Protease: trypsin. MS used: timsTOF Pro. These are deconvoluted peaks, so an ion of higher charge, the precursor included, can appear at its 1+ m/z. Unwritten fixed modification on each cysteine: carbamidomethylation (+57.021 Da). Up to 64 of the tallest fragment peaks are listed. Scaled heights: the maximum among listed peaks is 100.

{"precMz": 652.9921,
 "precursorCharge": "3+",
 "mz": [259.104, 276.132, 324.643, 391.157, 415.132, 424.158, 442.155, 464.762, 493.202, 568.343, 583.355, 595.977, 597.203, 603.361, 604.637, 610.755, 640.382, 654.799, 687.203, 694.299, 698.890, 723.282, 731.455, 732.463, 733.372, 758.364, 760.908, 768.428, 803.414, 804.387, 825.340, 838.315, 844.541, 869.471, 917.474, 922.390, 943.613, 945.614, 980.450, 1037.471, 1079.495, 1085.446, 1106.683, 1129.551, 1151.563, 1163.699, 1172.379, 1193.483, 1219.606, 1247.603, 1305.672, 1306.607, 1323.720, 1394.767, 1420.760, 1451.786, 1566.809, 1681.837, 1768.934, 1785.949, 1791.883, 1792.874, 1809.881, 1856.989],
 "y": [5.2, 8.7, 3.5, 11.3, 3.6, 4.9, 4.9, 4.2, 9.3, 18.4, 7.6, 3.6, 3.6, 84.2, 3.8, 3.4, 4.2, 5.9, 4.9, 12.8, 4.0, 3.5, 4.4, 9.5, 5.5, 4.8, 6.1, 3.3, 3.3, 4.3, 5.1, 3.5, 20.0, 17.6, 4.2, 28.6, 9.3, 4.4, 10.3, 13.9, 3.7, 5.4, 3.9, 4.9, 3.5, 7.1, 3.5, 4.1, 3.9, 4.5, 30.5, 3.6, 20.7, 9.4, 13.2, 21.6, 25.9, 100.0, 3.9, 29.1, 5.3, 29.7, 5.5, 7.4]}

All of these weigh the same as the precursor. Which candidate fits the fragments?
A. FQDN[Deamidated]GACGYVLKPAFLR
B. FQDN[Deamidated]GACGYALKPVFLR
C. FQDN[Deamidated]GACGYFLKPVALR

Choose A, FQDN[Deamidated]GACGYVLKPAFLR.

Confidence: high
Annotated peaks:
b2-NH3	259.104
b2	276.132
b3	391.157
y5	603.361
y6	731.455
y7	844.541
y8	943.613
y9	1106.683
y10	1163.699
y11	1323.720
y12	1394.767
y13	1451.786
y14	1566.809
y15	1681.837
y16-H2O	1791.883
y16-NH3	1792.874
y16	1809.881